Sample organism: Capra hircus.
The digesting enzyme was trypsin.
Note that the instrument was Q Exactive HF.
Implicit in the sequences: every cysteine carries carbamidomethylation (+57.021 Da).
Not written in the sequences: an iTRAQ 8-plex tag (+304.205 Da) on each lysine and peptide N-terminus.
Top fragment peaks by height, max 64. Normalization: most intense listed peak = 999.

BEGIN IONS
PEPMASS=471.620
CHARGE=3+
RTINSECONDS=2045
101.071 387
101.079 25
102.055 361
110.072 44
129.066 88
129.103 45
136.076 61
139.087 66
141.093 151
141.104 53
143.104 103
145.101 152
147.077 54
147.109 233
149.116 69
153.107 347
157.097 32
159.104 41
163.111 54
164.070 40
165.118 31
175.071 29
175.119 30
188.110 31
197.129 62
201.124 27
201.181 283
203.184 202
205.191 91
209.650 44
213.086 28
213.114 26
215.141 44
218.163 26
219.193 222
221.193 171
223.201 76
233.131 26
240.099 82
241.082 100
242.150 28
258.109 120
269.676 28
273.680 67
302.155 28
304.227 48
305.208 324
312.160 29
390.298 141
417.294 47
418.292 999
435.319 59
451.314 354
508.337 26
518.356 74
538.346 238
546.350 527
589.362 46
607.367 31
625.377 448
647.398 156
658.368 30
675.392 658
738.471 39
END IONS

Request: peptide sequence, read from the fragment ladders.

The neutral mass of the precursor (m/z 471.620, 3+) is 1411.838 Da.

y ions: C-terminus first, starting mass water plus a proton (19.018):
y1 451.314: +432.296 = K(+304.21)
y2 538.346: +87.032 = S
y3 625.377: +87.031 = S
Spacing between the final y ion and MH+: 787.47 = a gap (residues unknown)

b series, N-terminal residue first, counted from a proton (1.007):
b1 418.292: +417.285 = L/I with the terminal +304.21
b2 546.350: +128.058 = Q
b3 675.392: +129.042 = E

From b 675.392, y 625.377 and the neutral mass: 113.08 = L/I

IQEISSK, calculated mass 1411.850 Da, is the peptide that was matched. These steps cannot tell L from I.

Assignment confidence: probable
Peak assignments: 101.071 immonium Q, 102.055 immonium E, 147.077 int. SS-CO, 175.071 int. SS, 269.676 y2^2+, 305.208 intact tag, 390.298 a1, 418.292 b1, 451.314 y1, 518.356 a2, 538.346 y2, 546.350 b2, 607.367 y3-H2O, 625.377 y3, 647.398 a3, 658.368 b3-NH3, 675.392 b3